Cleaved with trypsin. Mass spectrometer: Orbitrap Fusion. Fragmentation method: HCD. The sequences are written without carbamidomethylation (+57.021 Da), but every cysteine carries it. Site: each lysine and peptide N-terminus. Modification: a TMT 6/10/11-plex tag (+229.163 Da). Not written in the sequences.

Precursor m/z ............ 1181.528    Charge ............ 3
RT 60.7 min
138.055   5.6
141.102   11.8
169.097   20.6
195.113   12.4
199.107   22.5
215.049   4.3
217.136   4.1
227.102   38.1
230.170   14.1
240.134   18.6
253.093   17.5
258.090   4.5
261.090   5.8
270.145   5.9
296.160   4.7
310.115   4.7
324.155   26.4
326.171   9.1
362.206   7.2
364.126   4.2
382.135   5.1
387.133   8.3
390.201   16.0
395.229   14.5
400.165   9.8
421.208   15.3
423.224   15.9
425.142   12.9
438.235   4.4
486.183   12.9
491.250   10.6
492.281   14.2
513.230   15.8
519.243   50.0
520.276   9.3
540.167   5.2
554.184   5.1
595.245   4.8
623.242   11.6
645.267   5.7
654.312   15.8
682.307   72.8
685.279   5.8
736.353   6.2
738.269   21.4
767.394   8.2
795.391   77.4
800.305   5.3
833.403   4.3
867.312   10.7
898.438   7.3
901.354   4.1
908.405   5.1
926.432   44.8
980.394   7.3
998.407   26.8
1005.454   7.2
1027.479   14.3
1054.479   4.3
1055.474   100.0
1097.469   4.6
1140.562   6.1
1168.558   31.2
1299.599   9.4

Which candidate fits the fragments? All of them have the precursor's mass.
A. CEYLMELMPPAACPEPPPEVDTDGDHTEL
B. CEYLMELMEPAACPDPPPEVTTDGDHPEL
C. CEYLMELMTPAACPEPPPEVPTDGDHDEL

Result: C, CEYLMELMTPAACPEPPPEVPTDGDHDEL.

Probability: 99%
Marked peaks:
y(4) 513.230
y(6) 685.279
y(7) 800.305
y(8) 901.354
y(9) 998.407
y(10) 1097.469
b(1) 390.201
b(2) 519.243
b(3) 682.307
b(4) 795.391
b(5) 926.432
b(6) 1055.474
b(7) 1168.558
b(8) 1299.599
y(9)-H2O 980.394
a(1) 362.206
a(2) 491.250
a(3) 654.312
a(4) 767.394
a(5) 898.438
a(6) 1027.479
a(7) 1140.562
internal PA-CO 141.102
internal PA 169.097
internal PP 195.113
internal TP 199.107
internal PE 227.102
internal PAA 240.134
internal DH 253.093
internal CP 258.090
internal ME 261.090
internal TPA 270.145
internal GDH 310.115
internal PEP 324.155
internal PEV 326.171
internal HDE-H2O 364.126
internal HDE 382.135
internal CPE 387.133
internal PAAC 400.165
internal PEPP 421.208
internal PPEV 423.224
internal DGDH 425.142
internal PTDGD 486.183
internal PPPEV 520.276
internal PTDGDH 623.242
cleaved tag 230.170